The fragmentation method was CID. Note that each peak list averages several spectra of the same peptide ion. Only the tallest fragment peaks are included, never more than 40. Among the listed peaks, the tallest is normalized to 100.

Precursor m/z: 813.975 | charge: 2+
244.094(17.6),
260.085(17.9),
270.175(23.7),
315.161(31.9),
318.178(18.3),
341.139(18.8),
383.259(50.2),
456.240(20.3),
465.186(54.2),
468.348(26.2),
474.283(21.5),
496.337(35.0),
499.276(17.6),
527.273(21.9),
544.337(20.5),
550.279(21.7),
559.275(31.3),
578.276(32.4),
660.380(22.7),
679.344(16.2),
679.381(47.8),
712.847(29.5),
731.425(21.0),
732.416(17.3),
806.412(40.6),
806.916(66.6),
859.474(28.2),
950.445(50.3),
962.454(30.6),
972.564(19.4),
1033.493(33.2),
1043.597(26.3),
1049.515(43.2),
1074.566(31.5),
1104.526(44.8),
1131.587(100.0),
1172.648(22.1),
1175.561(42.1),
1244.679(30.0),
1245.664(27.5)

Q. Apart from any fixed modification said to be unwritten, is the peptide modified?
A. No modification to report.

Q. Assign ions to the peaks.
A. y4 = 474.283; y6 = 660.380; y7 = 731.425; y8 = 859.474; y10 = 1074.566; y11 = 1131.587; y12 = 1244.679; y13²⁺ = 679.381; b3 = 270.175; b4 = 383.259; b5 = 496.337; a5 = 468.348; y12 iso1 = 1245.664

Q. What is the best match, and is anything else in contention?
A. GLVLLGSQQASVVEVK (prob. 99%)

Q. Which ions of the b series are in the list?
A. b3, b4 and b5.

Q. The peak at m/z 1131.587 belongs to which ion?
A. m/z 1131.587 corresponds to y11, i.e. the last 11 residues (GSQQASVVEVK), charge 1+.

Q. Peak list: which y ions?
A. y4, y6, y7, y8, y10, y11, y12 and y13.